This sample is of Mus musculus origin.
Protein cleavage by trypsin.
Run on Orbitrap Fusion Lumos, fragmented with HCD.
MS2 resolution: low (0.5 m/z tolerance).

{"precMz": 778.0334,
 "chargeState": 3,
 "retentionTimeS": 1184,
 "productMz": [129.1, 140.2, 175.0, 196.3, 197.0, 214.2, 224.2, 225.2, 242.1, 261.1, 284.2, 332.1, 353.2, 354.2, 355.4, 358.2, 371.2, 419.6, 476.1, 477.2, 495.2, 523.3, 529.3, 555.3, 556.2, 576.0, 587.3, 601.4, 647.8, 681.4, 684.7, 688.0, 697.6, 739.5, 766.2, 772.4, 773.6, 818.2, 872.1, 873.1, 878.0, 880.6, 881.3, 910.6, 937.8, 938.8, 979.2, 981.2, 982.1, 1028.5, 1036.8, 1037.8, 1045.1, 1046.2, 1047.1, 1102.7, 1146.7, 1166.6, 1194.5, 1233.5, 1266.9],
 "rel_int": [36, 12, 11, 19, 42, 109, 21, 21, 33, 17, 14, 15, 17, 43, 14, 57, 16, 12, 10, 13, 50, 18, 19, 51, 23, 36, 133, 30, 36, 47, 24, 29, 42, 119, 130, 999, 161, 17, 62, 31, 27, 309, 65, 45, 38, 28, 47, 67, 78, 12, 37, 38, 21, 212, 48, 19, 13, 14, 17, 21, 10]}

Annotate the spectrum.
mz,ion
358.2,y3 +PNK
495.2,y4 +H
1233.5,y11
880.6,y16 2+
587.3,y16 3+
937.8,y17 2+ +D
1046.2,y19 2+ +ES
242.1,b2 +QI
129.1,y1-H2O
766.2,y14-NH3 2+
224.2,b2-H2O
225.2,b2-NH3
354.2,b3-NH3
910.6,b17-H2O 2+
979.2,b18-H2O 2+
214.2,a2
772.4,precursor-H2O 3+

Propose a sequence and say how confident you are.
QIESDPDADKSTLNHADHPNK
ID confidence: 99%
Runners-up: nothing close

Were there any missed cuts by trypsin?
No cut occurred after K10, so the count is 1.

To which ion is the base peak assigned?
The signal at m/z 772.4 is annotated precursor-H2O 3+: the whole peptide after loss of water.

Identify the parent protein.
EH domain-binding protein 1 (Ehbp1, Q69ZW3), residues 787 to 807.